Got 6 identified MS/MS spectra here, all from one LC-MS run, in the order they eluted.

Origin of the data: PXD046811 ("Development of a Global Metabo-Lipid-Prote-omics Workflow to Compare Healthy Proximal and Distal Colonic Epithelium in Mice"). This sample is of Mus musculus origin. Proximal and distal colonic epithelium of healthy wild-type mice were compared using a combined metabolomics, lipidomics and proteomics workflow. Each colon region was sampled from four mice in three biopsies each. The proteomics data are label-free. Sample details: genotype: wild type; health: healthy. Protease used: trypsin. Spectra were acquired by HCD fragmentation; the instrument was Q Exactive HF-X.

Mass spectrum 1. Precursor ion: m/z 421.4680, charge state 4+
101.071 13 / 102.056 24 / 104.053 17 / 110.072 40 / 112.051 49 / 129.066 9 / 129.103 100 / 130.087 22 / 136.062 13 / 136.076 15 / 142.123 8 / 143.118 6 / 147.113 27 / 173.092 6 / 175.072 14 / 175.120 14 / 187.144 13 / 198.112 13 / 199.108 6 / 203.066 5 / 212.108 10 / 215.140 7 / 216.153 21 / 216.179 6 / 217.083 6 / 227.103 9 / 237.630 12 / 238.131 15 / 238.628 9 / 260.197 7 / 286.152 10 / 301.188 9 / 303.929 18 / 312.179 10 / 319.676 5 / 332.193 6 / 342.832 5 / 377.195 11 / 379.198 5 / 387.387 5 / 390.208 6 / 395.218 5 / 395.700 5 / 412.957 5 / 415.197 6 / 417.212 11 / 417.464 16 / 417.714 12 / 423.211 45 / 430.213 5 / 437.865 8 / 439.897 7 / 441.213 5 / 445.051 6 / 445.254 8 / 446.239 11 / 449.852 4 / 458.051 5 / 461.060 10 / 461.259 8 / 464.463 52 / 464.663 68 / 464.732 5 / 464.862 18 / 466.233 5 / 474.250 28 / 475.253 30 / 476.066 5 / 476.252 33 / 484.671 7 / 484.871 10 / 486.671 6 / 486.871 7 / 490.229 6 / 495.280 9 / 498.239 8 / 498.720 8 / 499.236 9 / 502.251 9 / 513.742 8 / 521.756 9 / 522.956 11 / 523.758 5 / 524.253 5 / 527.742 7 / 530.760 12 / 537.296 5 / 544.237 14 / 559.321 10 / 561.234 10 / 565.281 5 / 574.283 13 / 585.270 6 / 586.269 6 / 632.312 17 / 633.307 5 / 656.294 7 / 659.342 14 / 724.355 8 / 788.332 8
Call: REHLTDEDKLNNAK
Confidence in the match: 0.99
Next best: none
Bonds covered: 10 of 13
Peak annotations: immonium E 102.056, immonium H 110.072, y1-H2O 129.103, y1-NH3 130.087, y1 147.113, b3 2+ 212.108, b2 286.152, y3 332.193, a3 395.218, prec-NH3 4+ 417.212, prec-NH3 4+ 13C 417.464, prec-NH3 4+ 13C2 417.714, b3 423.211, b7 2+ 441.213, y4 446.239, b8 2+ 498.720, y9 2+ 523.758, y5 559.321, y10-H2O 2+ 565.281, y10 2+ 574.283, b12-H2O 2+ 724.355

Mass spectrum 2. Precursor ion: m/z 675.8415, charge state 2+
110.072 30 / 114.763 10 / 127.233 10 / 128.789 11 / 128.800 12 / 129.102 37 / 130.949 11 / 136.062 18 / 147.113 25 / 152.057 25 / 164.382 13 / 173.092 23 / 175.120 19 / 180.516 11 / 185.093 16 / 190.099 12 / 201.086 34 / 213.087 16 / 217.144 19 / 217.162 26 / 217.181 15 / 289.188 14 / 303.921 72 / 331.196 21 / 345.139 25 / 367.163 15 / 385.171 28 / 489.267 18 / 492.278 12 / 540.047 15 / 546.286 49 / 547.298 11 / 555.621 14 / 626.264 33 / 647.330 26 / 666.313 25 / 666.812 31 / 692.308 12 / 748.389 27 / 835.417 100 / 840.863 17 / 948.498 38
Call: AETTLSTTPSQSK
Confidence in the match: 0.99
Next best: none
Bonds covered: 7 of 12
Peak annotations: y1-H2O 129.102, y1 147.113, a2 173.092, b2 201.086, b4-H2O 385.171, y5 546.286, y6 647.330, y7 748.389, y8 835.417, y9 948.498

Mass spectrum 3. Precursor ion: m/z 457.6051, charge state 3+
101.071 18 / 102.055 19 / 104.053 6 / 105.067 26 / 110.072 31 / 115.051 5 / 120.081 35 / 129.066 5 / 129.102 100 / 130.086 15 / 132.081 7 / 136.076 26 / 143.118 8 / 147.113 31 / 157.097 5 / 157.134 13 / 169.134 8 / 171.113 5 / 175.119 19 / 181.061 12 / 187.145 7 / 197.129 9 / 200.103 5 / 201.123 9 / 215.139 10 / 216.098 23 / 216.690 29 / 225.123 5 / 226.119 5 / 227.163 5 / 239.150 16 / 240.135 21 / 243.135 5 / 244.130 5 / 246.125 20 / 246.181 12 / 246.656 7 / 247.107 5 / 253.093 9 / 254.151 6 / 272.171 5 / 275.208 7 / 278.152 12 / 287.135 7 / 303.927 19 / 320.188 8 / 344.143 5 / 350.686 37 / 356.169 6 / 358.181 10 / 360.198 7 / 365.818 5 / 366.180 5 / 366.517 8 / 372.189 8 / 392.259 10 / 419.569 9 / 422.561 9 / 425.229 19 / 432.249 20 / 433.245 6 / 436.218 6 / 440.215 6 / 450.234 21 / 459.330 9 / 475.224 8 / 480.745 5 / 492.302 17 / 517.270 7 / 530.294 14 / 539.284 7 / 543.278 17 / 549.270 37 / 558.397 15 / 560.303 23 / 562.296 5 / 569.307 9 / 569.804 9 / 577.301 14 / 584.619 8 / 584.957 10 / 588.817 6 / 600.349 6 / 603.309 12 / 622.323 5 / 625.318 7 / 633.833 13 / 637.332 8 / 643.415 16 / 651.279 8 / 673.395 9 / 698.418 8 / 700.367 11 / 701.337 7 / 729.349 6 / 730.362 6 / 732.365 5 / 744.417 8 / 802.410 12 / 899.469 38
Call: KKQIEALQGEVK
Confidence in the match: 0.99
Next best: none
Bonds covered: 7 of 11
Peak annotations: immonium Q 101.071, immonium E 102.055, b2 2+ 129.102, y1-NH3 130.086, y1 147.113, y2 246.181, y4 432.249, y5-NH3 543.278, y5 560.303, y6 673.395, b6 698.418, y7 744.417

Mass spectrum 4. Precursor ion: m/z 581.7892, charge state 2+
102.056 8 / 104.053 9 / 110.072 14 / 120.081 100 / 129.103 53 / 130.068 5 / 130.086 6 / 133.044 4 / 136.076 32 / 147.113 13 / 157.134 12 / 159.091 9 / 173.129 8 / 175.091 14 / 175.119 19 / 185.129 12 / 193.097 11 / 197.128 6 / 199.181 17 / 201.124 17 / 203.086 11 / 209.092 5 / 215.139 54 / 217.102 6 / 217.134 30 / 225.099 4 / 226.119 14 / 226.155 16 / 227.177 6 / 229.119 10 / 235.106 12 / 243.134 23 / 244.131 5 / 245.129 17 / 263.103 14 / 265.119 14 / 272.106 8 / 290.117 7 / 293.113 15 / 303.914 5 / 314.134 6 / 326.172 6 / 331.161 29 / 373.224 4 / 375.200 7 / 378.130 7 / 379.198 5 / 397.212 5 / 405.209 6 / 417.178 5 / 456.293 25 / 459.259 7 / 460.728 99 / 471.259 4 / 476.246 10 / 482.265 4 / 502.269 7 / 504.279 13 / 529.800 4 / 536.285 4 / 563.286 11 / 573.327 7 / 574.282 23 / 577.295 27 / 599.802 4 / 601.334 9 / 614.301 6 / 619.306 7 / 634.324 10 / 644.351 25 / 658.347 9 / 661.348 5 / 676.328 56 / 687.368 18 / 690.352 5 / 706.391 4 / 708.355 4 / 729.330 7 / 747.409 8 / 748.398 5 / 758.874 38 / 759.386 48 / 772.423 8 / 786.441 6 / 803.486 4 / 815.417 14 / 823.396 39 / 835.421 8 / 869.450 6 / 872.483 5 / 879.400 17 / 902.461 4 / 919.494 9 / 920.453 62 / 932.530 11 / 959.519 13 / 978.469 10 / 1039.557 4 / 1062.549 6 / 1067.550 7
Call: LEPFGDVTER
Confidence in the match: 0.99
Next best: none
Bonds covered: 7 of 9
Peak annotations: immonium E 102.056, immonium F 120.081, y1 175.119, a2 215.139, b2 243.134, y3 405.209, internal-PFGD 417.178, y8 2+ 460.728, y4 504.279, y5 619.306, y6 676.328, y7 823.396, y8 920.453

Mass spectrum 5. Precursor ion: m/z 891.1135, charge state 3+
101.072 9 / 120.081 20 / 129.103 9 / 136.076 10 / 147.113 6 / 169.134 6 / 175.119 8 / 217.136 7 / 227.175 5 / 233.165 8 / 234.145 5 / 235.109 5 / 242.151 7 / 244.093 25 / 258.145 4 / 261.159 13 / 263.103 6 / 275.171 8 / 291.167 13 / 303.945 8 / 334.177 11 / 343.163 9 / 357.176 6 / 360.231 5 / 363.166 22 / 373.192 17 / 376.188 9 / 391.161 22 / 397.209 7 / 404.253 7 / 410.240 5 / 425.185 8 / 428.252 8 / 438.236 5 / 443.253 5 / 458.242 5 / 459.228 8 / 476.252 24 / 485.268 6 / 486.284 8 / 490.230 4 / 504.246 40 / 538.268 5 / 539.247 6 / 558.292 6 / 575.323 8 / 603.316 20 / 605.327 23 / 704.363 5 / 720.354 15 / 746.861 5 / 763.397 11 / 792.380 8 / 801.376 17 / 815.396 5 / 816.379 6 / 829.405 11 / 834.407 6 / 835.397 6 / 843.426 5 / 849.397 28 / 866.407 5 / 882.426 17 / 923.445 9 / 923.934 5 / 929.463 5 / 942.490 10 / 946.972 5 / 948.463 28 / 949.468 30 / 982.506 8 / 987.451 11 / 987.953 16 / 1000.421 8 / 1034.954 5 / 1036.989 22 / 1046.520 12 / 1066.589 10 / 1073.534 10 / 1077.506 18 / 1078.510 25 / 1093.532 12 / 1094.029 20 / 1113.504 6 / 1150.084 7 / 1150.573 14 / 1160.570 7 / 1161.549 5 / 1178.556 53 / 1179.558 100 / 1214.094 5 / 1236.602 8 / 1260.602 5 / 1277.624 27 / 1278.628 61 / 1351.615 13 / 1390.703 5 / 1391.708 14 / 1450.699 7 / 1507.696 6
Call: LMQLIVENFPSYRDEAEFEGKR
Confidence in the match: 0.90
Next best: none
Bonds covered: 9 of 21
Peak annotations: immonium Q 101.072, immonium F 120.081, immonium Y 136.076, y1 175.119, a2 217.136, y3 360.231, b3 373.192, y13 2+ 792.380, y16 2+ 987.451, y16 2+ 13C 987.953, y17 2+ 1036.989, y18 2+ 1093.532, y18 2+ 13C 1094.029, y19 2+ 1150.084, y20 2+ 1214.094, y10 1236.602

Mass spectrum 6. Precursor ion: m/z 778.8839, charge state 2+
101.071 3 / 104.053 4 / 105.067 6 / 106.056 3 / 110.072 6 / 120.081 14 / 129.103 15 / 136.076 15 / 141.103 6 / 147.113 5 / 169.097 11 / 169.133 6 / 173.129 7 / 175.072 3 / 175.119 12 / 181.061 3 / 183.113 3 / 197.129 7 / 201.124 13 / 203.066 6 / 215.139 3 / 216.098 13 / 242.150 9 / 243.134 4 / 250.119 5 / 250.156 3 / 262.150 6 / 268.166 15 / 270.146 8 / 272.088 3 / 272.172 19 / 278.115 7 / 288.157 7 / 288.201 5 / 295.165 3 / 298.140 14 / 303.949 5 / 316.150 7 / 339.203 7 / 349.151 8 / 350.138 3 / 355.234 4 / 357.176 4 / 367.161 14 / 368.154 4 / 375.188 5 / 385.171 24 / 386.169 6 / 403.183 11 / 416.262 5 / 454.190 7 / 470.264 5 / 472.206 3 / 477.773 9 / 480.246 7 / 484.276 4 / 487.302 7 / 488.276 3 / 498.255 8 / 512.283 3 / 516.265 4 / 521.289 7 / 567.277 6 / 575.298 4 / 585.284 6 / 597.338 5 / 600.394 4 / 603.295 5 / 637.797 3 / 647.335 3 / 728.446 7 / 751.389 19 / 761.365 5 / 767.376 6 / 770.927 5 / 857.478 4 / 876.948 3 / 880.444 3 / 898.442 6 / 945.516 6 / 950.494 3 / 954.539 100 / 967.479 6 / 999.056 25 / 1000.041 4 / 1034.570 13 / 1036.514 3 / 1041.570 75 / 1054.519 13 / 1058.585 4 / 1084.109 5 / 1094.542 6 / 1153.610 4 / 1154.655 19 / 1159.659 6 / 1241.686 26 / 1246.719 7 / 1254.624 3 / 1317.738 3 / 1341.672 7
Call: SQSTVSSIFSEAWK
Confidence in the match: 0.90
Next best: none
Bonds covered: 8 of 13
Peak annotations: immonium Q 101.071, immonium F 120.081, y1-H2O 129.103, y1 147.113, b2 216.098, b4-H2O 386.169, y6 767.376, y7 880.444, y8 967.479, y9-H2O 1036.514, y9 1054.519, y10 1153.610, y11 1254.624, y12 1341.672
Likely also present: DSISLSPEQLAQLR [z=2] - y1 175.119, b2 203.066, y2 288.201, b3 316.150, b4 403.183, y3 416.262, y4 487.302, b5 516.265, b6 603.295, y6 728.446, y7 857.478, y8 954.539, y9 1041.570, y10 1154.655, y11 1241.686